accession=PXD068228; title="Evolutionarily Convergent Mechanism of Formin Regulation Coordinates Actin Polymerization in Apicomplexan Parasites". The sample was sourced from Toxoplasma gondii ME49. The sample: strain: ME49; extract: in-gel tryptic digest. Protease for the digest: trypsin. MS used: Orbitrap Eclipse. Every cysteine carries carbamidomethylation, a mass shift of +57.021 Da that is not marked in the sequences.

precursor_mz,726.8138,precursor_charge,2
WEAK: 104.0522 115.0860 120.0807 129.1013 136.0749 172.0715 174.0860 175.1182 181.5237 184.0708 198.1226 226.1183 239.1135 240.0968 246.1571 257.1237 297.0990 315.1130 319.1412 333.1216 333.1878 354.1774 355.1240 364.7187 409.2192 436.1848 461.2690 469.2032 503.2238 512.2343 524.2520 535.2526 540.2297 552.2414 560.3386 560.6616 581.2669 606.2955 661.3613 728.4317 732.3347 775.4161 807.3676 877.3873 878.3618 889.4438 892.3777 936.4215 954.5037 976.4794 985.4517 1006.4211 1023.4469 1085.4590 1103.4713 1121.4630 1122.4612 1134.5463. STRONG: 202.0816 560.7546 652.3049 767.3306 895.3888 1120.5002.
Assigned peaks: 104.0522 = imm. M; 136.0749 = imm. Y; 174.0860 = a3+; 175.1182 = y1+; 184.0708 = b3-H2O+; 198.1226 = int PQ-CO; 202.0816 = b3+; 226.1183 = int PQ; 246.1571 = y2+; 257.1237 = int QQ; 315.1130 = b4-H2O+; 333.1216 = b4+; 354.1774 = int PQQ; 409.2192 = y3+; 469.2032 = int PQQD; 503.2238 = y9-H2O++; 552.2414 = y10-NH3++; 560.7546 = y10++; 581.2669 = y5+; 652.3049 = y6+; 767.3306 = y7+; 877.3873 = y8-H2O+; 878.3618 = y8-NH3+; 895.3888 = y8+; 1006.4211 = y9-NH3+; 1023.4469 = y9+; 1103.4713 = y10-NH3+; 1120.5002 = y10+
Ranked matches:
* GGSMPQQDAGDYAR	firm
Formula: C58H89N19O23S
Monoisotopic mass: 1451.6099 Da
Protein match: Myosin light chain 2, putative (TGME49_297470, S8FBF7)
Residues: 249-262
Protein's organism: Toxoplasma gondii
Observed mass: 1451.613 Da
Order not fixed by the main ion series: G1-S3, G10-D11